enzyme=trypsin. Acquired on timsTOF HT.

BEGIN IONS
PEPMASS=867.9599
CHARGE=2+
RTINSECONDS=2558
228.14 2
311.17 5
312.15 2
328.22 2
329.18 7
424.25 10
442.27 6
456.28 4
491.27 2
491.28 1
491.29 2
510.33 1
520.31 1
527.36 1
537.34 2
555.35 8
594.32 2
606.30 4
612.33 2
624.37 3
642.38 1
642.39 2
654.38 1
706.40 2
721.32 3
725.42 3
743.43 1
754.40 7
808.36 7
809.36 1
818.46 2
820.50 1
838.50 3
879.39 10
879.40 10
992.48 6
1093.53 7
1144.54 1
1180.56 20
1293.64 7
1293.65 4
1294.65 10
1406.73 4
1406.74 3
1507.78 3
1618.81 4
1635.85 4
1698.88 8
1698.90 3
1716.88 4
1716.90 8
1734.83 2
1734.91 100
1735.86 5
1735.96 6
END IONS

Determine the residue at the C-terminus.
R, arginine.

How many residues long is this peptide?
Number of residues: 16.

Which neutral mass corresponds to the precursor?
1733.905 Da, found by subtracting 1.00728 from the m/z and multiplying the difference by 2.

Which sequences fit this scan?
VQTILSTLASDDMKGR (very high)

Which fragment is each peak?
491.28 (y4), 606.30 (y5 +D), 721.32 (y6 +D), 808.36 (y7 +S), 879.40 (y8 +A), 992.48 (y9 +L), 1093.53 (y10 +T), 1180.56 (y11 +S), 1293.64 (y12 +L), 1406.73 (y13 +I), 1507.78 (y14 +T), 754.40 (y14++), 1635.85 (y15 +Q), 228.14 (b2 +VQ), 329.18 (b3 +T), 442.27 (b4 +I), 555.35 (b5 +L), 642.38 (b6 +S), 743.43 (b7 +T), 1618.81 (y15-NH3), 311.17 (b3-H2O), 312.15 (b3-NH3), 424.25 (b4-H2O), 537.34 (b5-H2O), 624.37 (b6-H2O), 725.42 (b7-H2O), 838.50 (b8-H2O), 527.36 (a5), 1734.91 (p), 328.22 (internal-TIL), 456.28 (internal-QTIL), 1294.65 (y12 isotope)

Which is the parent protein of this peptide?
Peptidase M28 (D1632_03190, A0A3M7LE16), residues 29 to 44 (not unique: other genes encoding it, 1).

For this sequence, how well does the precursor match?
Calculated m/z: 867.9564; error: +4.1 ppm.

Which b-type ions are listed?
b2, b3, b4, b5, b6 and b7.

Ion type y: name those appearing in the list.
y4, y5, y6, y7, y8, y9, y10, y11, y12, y13, y14 and y15.